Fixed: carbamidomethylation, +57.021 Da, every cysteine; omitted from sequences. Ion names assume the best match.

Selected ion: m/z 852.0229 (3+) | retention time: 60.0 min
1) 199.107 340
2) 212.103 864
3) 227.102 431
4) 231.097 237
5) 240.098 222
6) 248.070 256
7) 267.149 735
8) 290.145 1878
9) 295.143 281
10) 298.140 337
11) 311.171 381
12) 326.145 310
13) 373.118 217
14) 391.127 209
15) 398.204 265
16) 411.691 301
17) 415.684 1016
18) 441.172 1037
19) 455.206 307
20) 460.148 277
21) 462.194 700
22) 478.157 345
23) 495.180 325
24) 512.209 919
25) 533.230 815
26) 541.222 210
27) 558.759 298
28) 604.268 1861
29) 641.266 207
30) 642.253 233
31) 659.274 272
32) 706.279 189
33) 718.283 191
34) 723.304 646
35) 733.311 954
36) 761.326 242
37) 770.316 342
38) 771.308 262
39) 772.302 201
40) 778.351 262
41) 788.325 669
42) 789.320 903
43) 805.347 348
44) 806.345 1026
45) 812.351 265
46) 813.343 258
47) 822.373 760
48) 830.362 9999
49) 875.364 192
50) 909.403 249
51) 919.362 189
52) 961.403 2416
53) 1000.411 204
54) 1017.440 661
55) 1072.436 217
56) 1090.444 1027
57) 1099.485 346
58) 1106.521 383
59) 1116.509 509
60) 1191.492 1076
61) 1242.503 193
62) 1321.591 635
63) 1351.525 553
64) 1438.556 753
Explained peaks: 290.145 [y2] | 462.194 [y4] | 533.230 [y5] | 604.268 [y6] | 733.311 [y7] | 830.362 [y8] | 415.684 [y8++] | 961.403 [y9] | 1090.444 [y10] | 1191.492 [y11] | 1351.525 [y12] | 1438.556 [y13] | 295.143 [b2] | 806.345 [b7] | 1017.440 [b9] | 1116.509 [b10] | 812.351 [y8-H2O] | 813.343 [y8-NH3] | 1072.436 [y10-H2O] | 718.283 [b6-NH3] | 789.320 [b7-NH3] | 1000.411 [b9-NH3] | 1099.485 [b10-NH3] | 267.149 [a2] | 778.351 [a7] | 199.107 [PE-CO internal] | 212.103 [PN internal] | 227.102 [PE internal] | 231.097 [TE internal] | 248.070 [SC internal] | 298.140 [PEA internal] | 311.171 [PNV internal] | 326.145 [PNN internal] | 373.118 [CTE-H2O internal] | 391.127 [CTE internal] | 398.204 [PNVS internal] | 441.172 [PNND internal] | 478.157 [SCTE internal] | 512.209 [PNNDA internal] | 541.222 [PEAAGD internal]
Candidates:
1. FFPNNDAPNVSCTEMPEAAGDDR | very high
Error: -2.7 ppm
Matched intensity: 82%
Cleavages seen: 14 of 22
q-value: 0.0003
Protein: Outer membrane protein (PBR_0331, D8DXY2)
Residues: 346-368

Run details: In terms of species, the sample is from Segatella baroniae B14. Sample details: strain: B14; material: cells; medium: M2-B. Proteins were proteolysed with trypsin. Instrument: Q Exactive HF (fragmentation by HCD).